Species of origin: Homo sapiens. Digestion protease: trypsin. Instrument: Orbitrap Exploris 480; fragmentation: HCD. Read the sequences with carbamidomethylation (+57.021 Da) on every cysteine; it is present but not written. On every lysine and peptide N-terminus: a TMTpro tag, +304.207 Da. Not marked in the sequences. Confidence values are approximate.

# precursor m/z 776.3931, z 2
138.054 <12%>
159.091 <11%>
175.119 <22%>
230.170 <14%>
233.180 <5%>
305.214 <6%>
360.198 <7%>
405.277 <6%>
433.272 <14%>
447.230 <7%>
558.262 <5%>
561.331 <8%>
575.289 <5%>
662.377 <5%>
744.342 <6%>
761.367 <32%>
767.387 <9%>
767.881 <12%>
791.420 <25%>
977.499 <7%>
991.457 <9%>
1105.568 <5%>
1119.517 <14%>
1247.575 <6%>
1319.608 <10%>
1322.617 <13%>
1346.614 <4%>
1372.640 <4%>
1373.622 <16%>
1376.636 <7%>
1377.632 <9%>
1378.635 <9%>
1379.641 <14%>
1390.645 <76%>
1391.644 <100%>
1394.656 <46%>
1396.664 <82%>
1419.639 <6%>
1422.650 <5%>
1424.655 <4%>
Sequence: QQTEWQSGQR
Confidence: very strong, 99%
Calculated mass: 1550.7762 Da; Intensity explained: 32%; Backbone bonds with an ion: 8 of 9; Protein match: Apolipoprotein E (APOE, P02649); Organism: Homo sapiens
What each peak is: 761.367 = y6+; 791.420 = b4+; 175.119 = y1+; 433.272 = b1+; 1119.517 = y9+; 767.881 = p-NH3++; 159.091 = imm(W); 991.457 = y8+; 767.387 = p-H2O++; 561.331 = b2+; 977.499 = b5+; 447.230 = y4+; 360.198 = y3+; 305.214 = tag ion; 744.342 = y6-NH3+; 405.277 = a1+; 575.289 = y5+; 558.262 = y5-NH3+; 662.377 = b3+